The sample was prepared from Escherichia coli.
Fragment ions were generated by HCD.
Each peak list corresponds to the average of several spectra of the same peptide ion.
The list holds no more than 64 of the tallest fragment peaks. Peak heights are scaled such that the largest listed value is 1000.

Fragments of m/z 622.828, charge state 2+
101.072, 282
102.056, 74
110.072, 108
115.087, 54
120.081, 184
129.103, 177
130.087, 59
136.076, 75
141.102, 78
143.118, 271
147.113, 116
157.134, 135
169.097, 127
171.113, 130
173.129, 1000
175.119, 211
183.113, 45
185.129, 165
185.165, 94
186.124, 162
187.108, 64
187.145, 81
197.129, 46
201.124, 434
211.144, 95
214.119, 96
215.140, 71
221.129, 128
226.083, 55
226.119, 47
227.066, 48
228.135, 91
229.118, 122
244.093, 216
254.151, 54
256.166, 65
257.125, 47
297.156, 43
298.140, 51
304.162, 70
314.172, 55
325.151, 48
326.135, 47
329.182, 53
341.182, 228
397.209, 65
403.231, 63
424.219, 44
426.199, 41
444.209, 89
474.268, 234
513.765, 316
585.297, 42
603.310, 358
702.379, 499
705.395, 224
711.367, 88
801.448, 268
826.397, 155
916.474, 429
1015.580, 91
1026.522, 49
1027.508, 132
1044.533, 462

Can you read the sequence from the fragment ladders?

At charge 2+, a precursor m/z of 622.828 gives a neutral mass of 1243.641 Da.

Reading from the C-terminal end, the y series starts at water plus a proton (19.018):
y1 175.119: +156.101 = R
y2 304.162: +129.043 = E
y3 403.231: +99.069 = V
y4 474.268: +71.037 = A
y5 603.310: +129.042 = E
y6 702.379: +99.069 = V
y7 801.448: +99.069 = V
y8 916.474: +115.026 = D
y9 1044.533: +128.059 = Q
MH+ - last y ion: 200.12 = possibly L/I + S, or T + V (order not shown)

With a proton (1.007) as the starting point, the b ladder from the N-terminus reads:
b2 201.124: +200.117 = possibly L/I + S, or T + V (order not shown)
b3 329.182: +128.058 = Q
b4 444.209: +115.027 = D

Partial sequence: <200.117>QDVVEAVER.

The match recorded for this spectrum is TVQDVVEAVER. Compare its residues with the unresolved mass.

TV accounts for the 200.117 gap (calc. 200.116).
Whole peptide: calculated 1243.641 Da, measured 1243.641.

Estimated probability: 99%
Explained peaks:
a2: 173.13
y6: 702.38
y9: 1044.53
b2: 201.12
y8: 916.47
y5: 603.31
y9-H2O++: 513.77
imm Q: 101.07
internal AV-CO: 143.12
y7: 801.45
y4: 474.27
internal QD: 244.09
y1: 175.12
y9-NH3: 1027.51
internal AV: 171.11
internal VE: 229.12
internal VQ: 228.14
b4: 444.21
imm E: 102.06
y2: 304.16
y3: 403.23
internal DVV: 314.17
b3: 329.18
y9-H2O: 1026.52
b2-H2O: 183.11
y5-H2O: 585.30
b4-H2O: 426.20